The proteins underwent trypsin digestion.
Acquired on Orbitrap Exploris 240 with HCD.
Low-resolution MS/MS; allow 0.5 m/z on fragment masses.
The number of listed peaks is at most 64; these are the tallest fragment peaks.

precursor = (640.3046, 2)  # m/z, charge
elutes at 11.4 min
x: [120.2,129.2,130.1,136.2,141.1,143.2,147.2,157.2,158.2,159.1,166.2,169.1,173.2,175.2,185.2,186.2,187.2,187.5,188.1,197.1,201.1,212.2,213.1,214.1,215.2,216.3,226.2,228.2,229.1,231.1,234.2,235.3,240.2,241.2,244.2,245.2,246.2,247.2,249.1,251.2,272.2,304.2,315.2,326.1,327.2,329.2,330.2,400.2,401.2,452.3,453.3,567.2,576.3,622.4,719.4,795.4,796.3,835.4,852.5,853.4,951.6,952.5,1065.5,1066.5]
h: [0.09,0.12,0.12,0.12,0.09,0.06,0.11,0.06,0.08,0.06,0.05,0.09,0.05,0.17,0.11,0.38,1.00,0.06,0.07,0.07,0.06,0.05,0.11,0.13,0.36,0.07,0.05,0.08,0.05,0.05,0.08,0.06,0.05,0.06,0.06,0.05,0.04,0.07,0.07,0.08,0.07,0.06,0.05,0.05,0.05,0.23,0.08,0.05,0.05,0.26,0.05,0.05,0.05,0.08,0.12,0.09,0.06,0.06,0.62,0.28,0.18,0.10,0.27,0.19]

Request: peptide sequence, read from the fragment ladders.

The precursor ion (m/z 640.3046, charge 2+) has a neutral mass of 1278.595 Da.

y ladder as read from the C-terminus, with water plus a proton (19.018) as the base:
y1 175.2: +156.2 = R
y3 452.3: +277.1 = possibly N + Y (order not shown)
y4 567.2: +114.9 = D
y6 795.4: +228.2 = possibly D + L/I, or E + V, or M + P, or N + N (order not shown)
y7 852.5: +57.1 = G
y8 951.6: +99.1 = V
y9 1065.5: +113.9 = N
From the final y ion to the full peptide (MH+): 214.1 = possibly D + V, or L/I + T (order not shown)

b series from the N-terminal end, starting value H+ (1.007):
b2 215.2: +214.2 = possibly D + V, or L/I + T (order not shown)
b3 329.2: +114.0 = N

From these steps alone: <214.2>NVG<228.2>D<277.1>R.

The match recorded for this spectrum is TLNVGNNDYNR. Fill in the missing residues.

The gap of 214.2 is TL, calculated 214.132.
The gap of 228.2 is NN, calculated 228.086.
The gap of 277.1 is YN, calculated 277.106.
Calculated mass 1278.595 Da; observed 1278.595 Da.

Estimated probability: 0.99
Assigned peaks:
Y immonium 136.2
y1-H2O+ 157.2
y1-NH3+ 158.2
y1+ 175.2
a2+ 187.2
b2-H2O+ 197.1
b2+ 215.2
y2-NH3+ 272.2
b3+ 329.2
y3+ 452.3
y3+ M+1 453.3
y4+ 567.2
y6+ 795.4
y6+ M+1 796.3
y7-NH3+ 835.4
y7+ 852.5
y7+ M+1 853.4
y8+ 951.6
y8+ M+1 952.5
y9+ 1065.5
y9+ M+1 1066.5